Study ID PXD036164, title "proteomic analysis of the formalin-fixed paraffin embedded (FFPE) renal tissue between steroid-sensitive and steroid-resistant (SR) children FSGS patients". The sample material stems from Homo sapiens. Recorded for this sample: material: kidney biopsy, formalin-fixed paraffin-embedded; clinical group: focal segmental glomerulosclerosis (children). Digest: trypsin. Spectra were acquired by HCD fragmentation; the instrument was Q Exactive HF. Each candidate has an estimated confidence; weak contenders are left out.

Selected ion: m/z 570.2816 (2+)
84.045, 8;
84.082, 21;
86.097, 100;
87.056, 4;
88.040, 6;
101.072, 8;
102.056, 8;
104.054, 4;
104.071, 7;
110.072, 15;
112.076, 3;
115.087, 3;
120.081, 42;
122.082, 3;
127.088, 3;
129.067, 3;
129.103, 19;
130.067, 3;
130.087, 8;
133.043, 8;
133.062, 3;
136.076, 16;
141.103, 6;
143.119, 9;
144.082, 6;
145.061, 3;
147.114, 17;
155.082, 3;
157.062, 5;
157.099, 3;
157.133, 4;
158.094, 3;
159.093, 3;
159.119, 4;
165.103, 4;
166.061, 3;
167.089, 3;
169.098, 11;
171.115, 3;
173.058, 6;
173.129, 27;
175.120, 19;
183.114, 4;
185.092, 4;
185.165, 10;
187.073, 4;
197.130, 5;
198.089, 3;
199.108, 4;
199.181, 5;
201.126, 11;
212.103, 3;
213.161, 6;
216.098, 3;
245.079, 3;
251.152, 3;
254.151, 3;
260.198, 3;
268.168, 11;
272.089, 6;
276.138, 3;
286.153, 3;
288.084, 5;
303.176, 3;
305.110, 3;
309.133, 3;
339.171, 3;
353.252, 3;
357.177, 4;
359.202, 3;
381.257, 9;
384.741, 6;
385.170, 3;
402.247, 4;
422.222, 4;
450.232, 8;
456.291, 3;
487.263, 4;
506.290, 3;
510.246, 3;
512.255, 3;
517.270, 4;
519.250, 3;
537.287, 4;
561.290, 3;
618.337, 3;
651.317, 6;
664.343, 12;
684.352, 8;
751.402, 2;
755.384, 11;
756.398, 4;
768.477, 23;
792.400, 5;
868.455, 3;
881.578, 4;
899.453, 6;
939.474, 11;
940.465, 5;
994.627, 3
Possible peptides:
1. (+27.99)-QDIAFAYQR [likely, 65%]
Measured neutral mass: 1138.549 Da
Annotated peaks:
y1: 175.12
y2: 303.18
y4: 537.29
y5: 684.35
y6: 755.38
y7: 868.46
b1: 157.06
b2: 272.09
b3: 385.17
y1-NH3: 158.09
y2-NH3: 286.15
a1: 129.07
a3: 357.18
immonium Q-NH3: 84.05
immonium L/I: 86.10
immonium D: 88.04
immonium Q: 101.07
immonium F: 120.08
immonium Y: 136.08